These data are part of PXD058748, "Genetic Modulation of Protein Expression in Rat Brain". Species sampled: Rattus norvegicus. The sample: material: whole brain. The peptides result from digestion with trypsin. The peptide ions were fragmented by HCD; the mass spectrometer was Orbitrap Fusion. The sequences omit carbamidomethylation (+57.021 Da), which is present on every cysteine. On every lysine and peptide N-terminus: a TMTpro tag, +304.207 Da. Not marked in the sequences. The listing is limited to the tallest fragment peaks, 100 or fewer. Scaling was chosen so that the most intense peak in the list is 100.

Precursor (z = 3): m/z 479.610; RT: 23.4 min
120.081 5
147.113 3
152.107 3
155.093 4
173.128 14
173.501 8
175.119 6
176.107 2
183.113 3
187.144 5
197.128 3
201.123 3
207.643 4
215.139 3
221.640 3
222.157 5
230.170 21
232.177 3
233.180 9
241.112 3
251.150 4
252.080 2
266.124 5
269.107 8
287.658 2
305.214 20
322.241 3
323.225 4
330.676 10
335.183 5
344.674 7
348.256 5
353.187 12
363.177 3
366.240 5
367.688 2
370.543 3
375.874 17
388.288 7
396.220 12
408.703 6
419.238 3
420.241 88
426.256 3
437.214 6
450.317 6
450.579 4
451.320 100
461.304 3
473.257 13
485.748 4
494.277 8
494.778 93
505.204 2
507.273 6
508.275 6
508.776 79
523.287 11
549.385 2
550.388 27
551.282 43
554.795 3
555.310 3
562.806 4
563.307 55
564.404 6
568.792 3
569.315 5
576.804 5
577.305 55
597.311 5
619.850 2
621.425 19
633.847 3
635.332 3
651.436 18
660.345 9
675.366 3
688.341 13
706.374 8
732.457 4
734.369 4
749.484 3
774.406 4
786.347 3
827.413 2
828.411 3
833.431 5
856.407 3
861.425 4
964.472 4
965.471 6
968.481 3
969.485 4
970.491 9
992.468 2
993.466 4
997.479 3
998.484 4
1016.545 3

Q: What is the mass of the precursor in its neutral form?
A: 1435.808 Da, found by subtracting 1.00728 from the m/z and multiplying the difference by 3.

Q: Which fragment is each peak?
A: {"whole tag": 305.214, "b3++": 344.674, "b4++": 408.703, "b1": 420.241, "b5++": 437.214, "y1": 451.320, "a2": 523.287, "b2": 551.282, "y2": 564.404, "y3": 621.425, "a3": 660.345, "b3": 688.341, "y4-NH3": 732.457, "y4": 749.484, "b6-NH3": 969.485}

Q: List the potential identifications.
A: DMHQGLK (0.98)